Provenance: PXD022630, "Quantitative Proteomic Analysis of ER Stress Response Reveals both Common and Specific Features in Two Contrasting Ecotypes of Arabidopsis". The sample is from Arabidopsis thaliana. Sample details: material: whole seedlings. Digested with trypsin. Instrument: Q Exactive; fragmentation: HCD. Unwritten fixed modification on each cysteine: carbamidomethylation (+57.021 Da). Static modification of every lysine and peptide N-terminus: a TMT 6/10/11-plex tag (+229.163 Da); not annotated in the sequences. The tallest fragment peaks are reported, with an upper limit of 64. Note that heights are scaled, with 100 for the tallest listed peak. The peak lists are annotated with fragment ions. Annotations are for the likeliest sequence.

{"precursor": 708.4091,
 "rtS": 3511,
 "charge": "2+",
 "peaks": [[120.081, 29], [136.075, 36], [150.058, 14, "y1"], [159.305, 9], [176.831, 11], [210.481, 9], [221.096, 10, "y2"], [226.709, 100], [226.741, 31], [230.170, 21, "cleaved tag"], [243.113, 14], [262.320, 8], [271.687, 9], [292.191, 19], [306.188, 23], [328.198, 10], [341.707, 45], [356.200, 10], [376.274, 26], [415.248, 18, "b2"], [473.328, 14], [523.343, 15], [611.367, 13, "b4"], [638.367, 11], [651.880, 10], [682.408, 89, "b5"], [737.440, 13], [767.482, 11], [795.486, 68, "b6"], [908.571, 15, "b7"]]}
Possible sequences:
* ANPVALLLSSAM | 99%
Modified residues: only the fixed ones
Mass error: -1.4 ppm
Intensity explained: 35%
Backbone bonds with an ion: 7 of 11
Precursor neutral mass: 1414.804 Da